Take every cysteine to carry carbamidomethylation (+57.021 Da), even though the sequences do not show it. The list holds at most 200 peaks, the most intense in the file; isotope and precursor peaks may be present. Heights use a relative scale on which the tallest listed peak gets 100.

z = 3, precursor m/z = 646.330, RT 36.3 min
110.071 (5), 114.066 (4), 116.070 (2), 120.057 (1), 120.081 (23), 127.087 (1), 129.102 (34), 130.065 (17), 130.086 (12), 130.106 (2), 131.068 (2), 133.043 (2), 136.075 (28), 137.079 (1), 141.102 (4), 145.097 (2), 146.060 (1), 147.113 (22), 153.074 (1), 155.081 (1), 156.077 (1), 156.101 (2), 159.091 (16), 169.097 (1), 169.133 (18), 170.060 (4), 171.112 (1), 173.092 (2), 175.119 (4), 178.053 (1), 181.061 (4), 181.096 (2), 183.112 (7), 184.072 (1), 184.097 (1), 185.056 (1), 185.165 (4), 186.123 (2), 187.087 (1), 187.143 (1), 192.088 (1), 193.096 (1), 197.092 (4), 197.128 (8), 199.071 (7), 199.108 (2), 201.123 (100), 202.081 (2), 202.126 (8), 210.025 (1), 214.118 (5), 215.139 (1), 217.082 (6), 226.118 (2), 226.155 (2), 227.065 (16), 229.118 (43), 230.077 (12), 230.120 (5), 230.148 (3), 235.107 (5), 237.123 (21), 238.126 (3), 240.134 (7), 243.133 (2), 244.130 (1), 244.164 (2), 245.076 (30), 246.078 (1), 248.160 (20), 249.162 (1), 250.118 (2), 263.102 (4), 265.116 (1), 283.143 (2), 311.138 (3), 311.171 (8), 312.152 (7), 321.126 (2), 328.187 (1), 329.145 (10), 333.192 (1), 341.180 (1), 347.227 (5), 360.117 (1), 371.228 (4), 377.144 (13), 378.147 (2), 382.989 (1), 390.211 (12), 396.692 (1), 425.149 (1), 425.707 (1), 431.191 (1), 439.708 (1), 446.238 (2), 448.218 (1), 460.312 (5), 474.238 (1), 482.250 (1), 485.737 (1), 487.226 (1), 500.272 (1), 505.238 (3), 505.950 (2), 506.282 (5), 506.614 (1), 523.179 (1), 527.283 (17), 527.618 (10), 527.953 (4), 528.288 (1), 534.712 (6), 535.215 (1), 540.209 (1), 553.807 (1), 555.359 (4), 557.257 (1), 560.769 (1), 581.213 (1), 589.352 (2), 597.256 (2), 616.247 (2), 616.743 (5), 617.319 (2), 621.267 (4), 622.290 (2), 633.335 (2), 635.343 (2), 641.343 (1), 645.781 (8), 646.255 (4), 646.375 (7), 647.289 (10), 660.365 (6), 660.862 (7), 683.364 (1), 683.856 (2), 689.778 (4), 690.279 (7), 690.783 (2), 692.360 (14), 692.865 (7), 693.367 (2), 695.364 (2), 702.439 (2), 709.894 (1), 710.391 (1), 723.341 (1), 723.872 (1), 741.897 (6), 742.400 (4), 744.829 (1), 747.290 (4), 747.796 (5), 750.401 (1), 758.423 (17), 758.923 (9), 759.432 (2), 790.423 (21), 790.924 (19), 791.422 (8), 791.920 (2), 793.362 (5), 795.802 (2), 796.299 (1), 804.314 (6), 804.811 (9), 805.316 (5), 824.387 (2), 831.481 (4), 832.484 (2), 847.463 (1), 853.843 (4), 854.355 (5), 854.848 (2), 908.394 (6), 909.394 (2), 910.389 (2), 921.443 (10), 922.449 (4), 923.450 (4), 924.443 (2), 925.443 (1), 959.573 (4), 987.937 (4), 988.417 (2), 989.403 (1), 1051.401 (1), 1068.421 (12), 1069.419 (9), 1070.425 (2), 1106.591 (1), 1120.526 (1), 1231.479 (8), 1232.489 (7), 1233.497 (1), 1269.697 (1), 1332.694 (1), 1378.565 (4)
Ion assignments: 147.113 -> y_1 +K, 248.160 -> y_2 +T, 347.227 -> y_3 +V, 460.312 -> y_4 +L, 589.352 -> y_5 +E, 702.439 -> y_6 +L, 831.481 -> y_7 +E, 959.573 -> y_8 +K, 553.807 -> y_9 2+ +M(ox), 635.343 -> y_10 2+ +Y, 692.360 -> y_11 2+ +N, 741.897 -> y_12 2+ +V, 790.423 -> y_13 2+ +P, 527.283 -> y_13 3+, 245.076 -> b_2 +ED, 129.102 -> y_1-H2O, 130.086 -> y_1-NH3, 230.148 -> y_2-H2O, 116.070 -> y_2-NH3 2+, 660.365 -> y_11-CH4SO 2+, 709.894 -> y_12-CH4SO 2+, 758.423 -> y_13-CH4SO 2+, 227.065 -> b_2-H2O, 217.082 -> a_2, 311.171 -> internal-PVN, 371.228 -> internal-KEL, 425.149 -> internal-NYM(ox), 500.272 -> internal-KELE, 621.267 -> internal-PVNYM(ox), 136.075 -> imm. Y, 130.106 -> y_1-H2O isotope, 137.079 -> imm. Y isotope, 246.078 -> b_2 isotope, 249.162 -> y_2 isotope, 527.618 -> y_13 3+ isotope, 527.953 -> y_13 3+ 2nd isotope, 528.288 -> y_13 3+ 3rd isotope, 660.862 -> y_11-CH4SO 2+ isotope, 692.865 -> y_11 2+ isotope, 693.367 -> y_11 2+ 2nd isotope, 710.391 -> y_12-CH4SO 2+ isotope, 742.400 -> y_12 2+ isotope, 758.923 -> y_13-CH4SO 2+ isotope, 759.432 -> y_13-CH4SO 2+ 2nd isotope, 790.924 -> y_13 2+ isotope, 791.422 -> y_13 2+ 2nd isotope, 791.920 -> y_13 2+ 3rd isotope, 832.484 -> y_7 isotope
Peptide matches:
1) EDIPVNYM(ox)KELELVTK (90%)
Modified residues: oxidation on M8
Molecular formula: C86H141N19O29S
Intensity explained: 36%
Backbone bonds with an ion: 14 of 15
Taxon: Homo sapiens
Order not fixed by the main ion series: E1-D2

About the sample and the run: Taxonomy: Homo sapiens. Sample conditions: material: urine; clinical group: healthy; extract: protein fraction (ultrafiltration retentate, digested); fraction: fraction 6; method: LC-MS/MS, Q Exactive. The fragments were produced by HCD.